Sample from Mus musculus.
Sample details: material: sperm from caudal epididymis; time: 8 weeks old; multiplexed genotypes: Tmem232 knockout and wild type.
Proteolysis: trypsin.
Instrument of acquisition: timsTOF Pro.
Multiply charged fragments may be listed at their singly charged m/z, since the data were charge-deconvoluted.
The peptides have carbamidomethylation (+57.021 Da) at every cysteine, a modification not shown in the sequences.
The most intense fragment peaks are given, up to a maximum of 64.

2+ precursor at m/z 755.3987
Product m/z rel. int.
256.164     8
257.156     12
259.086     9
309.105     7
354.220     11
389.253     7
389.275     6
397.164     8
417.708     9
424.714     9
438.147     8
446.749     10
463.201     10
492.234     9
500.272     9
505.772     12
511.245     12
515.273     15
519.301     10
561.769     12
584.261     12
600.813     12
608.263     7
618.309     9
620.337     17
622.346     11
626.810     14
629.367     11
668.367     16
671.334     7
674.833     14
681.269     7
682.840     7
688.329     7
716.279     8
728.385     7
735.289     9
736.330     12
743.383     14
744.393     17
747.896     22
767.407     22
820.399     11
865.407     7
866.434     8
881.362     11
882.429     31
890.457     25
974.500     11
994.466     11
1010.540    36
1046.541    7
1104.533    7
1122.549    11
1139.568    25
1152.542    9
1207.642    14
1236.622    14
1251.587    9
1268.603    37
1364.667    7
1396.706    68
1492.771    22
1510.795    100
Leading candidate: IKEEKDFTMLQK (99%)
Modifications: none
Chemical formula: C67H112N16O21S
Error: -5.3 ppm
Cleavages seen: 10 of 11
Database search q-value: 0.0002
Protein's organism: Mus musculus
Peak identities: 500.272: b4, 505.772: y8^2, 519.301: y4, 561.769: b9^2, 618.309: b10^2, 620.337: y5, 743.383: b6, 767.407: y6, 865.407: y7-NH3, 882.429: y7, 890.457: b7, 974.500: b8-NH3, 1010.540: y8, 1104.533: b9-H2O, 1122.549: b9, 1139.568: y9, 1251.587: y10-NH3, 1268.603: y10, 1396.706: y11